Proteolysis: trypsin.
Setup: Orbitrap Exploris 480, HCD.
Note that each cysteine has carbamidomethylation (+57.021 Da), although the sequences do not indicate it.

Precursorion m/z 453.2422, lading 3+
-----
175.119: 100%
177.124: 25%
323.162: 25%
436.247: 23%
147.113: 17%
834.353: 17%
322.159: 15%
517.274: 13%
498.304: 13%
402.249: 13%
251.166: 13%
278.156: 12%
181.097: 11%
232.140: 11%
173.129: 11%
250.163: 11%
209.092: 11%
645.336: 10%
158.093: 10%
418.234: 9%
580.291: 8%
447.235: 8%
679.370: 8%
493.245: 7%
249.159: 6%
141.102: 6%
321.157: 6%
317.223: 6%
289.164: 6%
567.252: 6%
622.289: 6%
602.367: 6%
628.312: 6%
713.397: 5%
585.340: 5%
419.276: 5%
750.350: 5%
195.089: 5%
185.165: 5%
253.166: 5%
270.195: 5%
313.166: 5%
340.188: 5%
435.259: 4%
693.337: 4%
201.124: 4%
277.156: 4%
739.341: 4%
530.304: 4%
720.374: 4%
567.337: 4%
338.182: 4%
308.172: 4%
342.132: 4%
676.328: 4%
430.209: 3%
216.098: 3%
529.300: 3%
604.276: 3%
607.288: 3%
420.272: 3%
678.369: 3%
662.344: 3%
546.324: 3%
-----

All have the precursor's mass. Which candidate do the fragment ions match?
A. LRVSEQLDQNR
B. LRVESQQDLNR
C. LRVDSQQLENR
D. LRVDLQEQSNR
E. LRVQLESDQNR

B, which is LRVESQQDLNR. Counting the matched b and y ions gives 6 for A, 9 for B, 3 for C, 3 for D and 4 for E.

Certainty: 90%
Peak annotations: 175.119 [y1] | 289.164 [y2] | 402.249 [y3] | 517.274 [y4] | 645.336 [y5] | 270.195 [b2] | 498.304 [b4] | 585.340 [b5] | 713.397 [b6] | 158.093 [y1-NH3] | 628.312 [y5-NH3] | 253.166 [b2-NH3] | 567.337 [b5-H2O] | 679.370 [prec++]